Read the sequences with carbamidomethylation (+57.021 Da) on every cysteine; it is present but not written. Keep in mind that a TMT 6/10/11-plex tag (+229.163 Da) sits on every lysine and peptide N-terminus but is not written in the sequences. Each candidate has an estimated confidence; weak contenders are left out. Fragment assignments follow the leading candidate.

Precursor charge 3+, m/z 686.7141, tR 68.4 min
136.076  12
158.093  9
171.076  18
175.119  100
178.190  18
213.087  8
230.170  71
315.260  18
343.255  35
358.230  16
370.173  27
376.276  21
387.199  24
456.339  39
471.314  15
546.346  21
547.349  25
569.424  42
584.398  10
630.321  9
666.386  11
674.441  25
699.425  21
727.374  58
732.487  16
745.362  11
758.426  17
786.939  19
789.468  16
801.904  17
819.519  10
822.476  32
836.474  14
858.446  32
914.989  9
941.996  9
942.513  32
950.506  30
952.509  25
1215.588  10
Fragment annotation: {"136.076": "immonium Y", "158.093": "y1-NH3", "175.119": "y1", "213.087": "PD internal", "230.170": "cleaved tag", "315.260": "a1", "343.255": "b1", "370.173": "y3-NH3", "387.199": "y3", "456.339": "b2", "569.424": "b3", "630.321": "y6", "666.386": "b9++", "727.374": "y7", "732.487": "b4", "745.362": "y13++", "758.426": "b11++", "786.939": "b12++", "801.904": "y14++", "819.519": "b5", "836.474": "b13++", "858.446": "y15++", "942.513": "b15++"}
Possible sequences: {"LLIYSNNQRPSGVPDR": "very high"}
Mods: only the fixed ones
Molecular formula: C87[13C]4H149N26[15N]O27
Theoretical neutral mass: 2057.1221 Da
Error: -0.8 ppm
Bond coverage: 11 of 15
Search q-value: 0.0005
Precursor neutral mass: 2057.120 Da

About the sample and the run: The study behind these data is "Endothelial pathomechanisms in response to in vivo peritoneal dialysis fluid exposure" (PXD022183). Species of origin: Homo sapiens. Proteolysis was carried out with trypsin. Mass spectrometer Q Exactive, fragmentation HCD.